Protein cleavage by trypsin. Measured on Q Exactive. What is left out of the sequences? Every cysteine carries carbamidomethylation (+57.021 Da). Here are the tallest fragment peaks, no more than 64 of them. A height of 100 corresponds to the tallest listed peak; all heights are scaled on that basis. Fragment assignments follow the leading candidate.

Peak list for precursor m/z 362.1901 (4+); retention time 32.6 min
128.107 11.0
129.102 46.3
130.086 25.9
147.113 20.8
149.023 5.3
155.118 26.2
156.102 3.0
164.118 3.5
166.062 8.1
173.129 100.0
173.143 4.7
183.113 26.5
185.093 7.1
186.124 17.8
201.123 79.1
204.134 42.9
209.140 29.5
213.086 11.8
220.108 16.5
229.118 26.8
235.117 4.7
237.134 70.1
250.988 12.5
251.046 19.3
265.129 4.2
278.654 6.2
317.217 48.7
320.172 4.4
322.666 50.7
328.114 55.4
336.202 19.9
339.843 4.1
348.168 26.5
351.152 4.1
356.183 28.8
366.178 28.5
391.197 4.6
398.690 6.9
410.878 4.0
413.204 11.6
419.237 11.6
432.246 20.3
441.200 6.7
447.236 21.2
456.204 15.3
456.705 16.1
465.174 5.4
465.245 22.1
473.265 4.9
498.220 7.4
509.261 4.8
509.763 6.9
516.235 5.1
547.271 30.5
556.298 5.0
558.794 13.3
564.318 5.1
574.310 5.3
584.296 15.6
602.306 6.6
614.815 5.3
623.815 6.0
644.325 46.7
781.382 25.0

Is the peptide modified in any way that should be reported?
No reportable modification.

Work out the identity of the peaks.
129.102 y1-H2O, 130.086 y1-NH3, 147.113 y1, 173.129 a2, 183.113 b2-H2O, 185.093 int. PD-CO, 186.124 y2-H2O, 201.123 b2, 204.134 y2, 209.140 int. VH-CO, 213.086 int. PD, 229.118 int. VE, 235.117 int. HP, 237.134 int. VH, 317.217 y3, 322.666 y6²⁺, 328.114 int. PDD, 336.202 int. VHV, 339.843 y9³⁺, 348.168 int. EVH-H2O, 366.178 int. EVH, 391.197 y7²⁺, 432.246 y4, 441.200 int. PDDL, 465.174 int. HPDD, 465.245 int. VEVH, 473.265 int. VHVH, 498.220 int. PDDLG, 509.261 y9²⁺, 547.271 y5, 558.794 y10²⁺, 644.325 y6, 781.382 y7

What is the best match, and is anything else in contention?
TVEVHVHPDDLGK
Certainty: very strong, 99%

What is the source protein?
RNA-binding protein KhpA (khpA, P9WFM7), residues 35 to 47.